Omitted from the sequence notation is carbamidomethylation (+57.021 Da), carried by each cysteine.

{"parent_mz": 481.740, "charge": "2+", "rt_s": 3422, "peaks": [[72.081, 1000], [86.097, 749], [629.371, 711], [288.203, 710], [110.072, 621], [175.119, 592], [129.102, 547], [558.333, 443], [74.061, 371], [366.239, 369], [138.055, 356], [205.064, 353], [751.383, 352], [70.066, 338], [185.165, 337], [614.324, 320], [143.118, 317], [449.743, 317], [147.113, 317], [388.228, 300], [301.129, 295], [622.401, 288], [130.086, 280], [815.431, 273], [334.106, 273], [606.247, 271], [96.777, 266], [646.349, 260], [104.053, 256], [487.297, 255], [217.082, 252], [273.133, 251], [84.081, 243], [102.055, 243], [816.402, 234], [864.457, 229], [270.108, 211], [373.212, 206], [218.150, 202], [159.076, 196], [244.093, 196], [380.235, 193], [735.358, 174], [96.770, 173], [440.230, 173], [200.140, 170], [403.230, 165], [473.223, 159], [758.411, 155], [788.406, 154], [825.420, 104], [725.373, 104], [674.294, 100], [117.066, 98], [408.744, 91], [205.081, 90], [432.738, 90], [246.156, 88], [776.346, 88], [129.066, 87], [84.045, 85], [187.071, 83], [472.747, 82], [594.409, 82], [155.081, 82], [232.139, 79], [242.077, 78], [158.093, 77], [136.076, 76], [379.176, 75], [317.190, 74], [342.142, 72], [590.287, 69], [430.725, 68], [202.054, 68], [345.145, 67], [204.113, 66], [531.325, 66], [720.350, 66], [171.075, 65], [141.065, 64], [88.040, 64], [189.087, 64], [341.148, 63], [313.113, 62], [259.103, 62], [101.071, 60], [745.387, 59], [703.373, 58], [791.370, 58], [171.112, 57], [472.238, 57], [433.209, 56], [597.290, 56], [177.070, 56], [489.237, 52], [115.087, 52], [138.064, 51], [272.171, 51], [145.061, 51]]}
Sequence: M[Oxidation]GEAAVAAAR
Estimated probability: 0.99
Close rivals: none found
Chemical formula: C38H67N13O14S
Calculated mass: 961.4651 Da
Matched intensity: 29%
Backbone bonds with an ion: 9 of 9
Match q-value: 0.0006
Neutral mass: 961.465 Da
Order not shown by the fragments: none
Assigned peaks: 72.081 V immonium, 84.045 E-H2O immonium, 102.055 E immonium, 104.053 M immonium, 141.065 b2-CH4SO, 158.093 y1-NH3, 175.119 y1, 177.070 a2, 205.064 b2, 246.156 y2, 270.108 b3-CH4SO, 317.190 y3, 334.106 b3, 388.228 y4, 473.223 p-NH3²⁺, 487.297 y5, 558.333 y6, 629.371 y7, 758.411 y8, 815.431 y9

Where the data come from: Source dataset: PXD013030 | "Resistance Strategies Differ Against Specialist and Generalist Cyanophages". Protease for the digest: trypsin. Instrument and fragmentation method: Q Exactive, HCD.